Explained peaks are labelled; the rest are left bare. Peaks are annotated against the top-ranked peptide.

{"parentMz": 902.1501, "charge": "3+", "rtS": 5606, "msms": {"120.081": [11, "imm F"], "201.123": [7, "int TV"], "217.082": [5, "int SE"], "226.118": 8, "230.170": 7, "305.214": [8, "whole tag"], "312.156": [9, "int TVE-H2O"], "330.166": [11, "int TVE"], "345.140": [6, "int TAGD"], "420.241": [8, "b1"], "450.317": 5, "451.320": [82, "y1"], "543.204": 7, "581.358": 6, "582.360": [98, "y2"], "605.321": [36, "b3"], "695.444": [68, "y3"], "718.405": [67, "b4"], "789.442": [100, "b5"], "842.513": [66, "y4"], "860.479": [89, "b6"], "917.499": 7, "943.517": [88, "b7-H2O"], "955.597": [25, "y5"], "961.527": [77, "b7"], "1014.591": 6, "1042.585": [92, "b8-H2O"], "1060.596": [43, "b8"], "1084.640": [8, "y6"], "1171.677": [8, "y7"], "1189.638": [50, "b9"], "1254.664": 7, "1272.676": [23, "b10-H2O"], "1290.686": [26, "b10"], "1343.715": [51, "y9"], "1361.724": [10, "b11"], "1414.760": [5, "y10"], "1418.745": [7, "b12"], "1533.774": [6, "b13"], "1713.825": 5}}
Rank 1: [TMTpro]-N[Deamidated]GQLAATVETAGDSELFLMK[TMTpro] (confident, 99%)
Monoisotopic mass: 2703.4286 Da
Mass error: -0.1 ppm
Matched intensity: 95%
Bond coverage: 18 of 19
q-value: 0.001

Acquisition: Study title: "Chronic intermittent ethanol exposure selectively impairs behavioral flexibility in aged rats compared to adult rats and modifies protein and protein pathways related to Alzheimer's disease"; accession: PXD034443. The sample analysed here came from Rattus norvegicus. Conditions of this sample: material: hippocampus; time: aged (70 weeks old at start); tmt mix: ethanol gavage and water gavage rats; fraction: 20. Peptides were generated by digestion with trypsin. The measurements were made on Q Exactive HF.